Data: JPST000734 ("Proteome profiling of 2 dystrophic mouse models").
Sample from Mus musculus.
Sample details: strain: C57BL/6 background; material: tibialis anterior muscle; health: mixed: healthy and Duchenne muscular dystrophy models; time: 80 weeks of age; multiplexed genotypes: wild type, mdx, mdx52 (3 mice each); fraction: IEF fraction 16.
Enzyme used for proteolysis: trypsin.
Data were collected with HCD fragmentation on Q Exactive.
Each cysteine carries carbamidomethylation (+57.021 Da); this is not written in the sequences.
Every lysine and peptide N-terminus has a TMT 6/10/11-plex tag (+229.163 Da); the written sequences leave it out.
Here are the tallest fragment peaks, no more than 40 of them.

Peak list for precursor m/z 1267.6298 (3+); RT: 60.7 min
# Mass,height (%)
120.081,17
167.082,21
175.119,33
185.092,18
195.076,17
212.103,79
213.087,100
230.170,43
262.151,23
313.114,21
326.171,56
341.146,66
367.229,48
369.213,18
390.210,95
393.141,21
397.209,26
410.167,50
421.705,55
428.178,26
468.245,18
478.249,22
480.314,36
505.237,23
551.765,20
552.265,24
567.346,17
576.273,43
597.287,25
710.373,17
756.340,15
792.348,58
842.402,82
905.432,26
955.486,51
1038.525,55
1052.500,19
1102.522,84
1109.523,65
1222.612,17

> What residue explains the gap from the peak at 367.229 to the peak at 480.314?
Observed 113.085, residue mass 113.084, matched to leucine or isoleucine (L/I).

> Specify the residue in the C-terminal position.
Arginine, i.e. R.

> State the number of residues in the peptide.
Residue count: 32.

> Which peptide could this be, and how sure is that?
HLSCDLM(+15.99)PNESIPDLAAELVQLGFISEADQSR
Probability correct: 0.99
Runners-up: none in contention

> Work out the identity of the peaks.
ion	m/z
internal-PD	213.087
y3	390.210
b7	1102.522
b5	842.402
internal-PN	212.103
internal-PNE	341.146
y10	1109.523
y7	792.348
internal-IPD	326.171
b7-CH4SO	1038.525
b5(2+)	421.705
b6	955.486
b1	367.229
y5	576.273
intact tag	230.170
b2	480.314
y1	175.119
internal-PNES	428.178
internal-PDLA	397.209
y8	905.432
internal-PDLAAE	597.287
b7(2+) isotope	552.265
y2	262.151
y4	505.237
b6(2+)	478.249
b7(2+)	551.765
y9	1052.500
internal-PDLAA	468.245
internal-PD-CO	185.092
y11	1222.612
b3	567.346
imm. F	120.081
b11-H2O(2+)	756.340

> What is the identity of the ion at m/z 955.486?
At m/z 955.486 the ion is b6, which denotes the first 6 residues (HLSCDL), charge 1+.

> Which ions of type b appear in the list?
b1, b2, b3, b5, b6 and b7.

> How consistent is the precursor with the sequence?
By calculation the m/z is 1267.6273, which means an error of +2.0 ppm.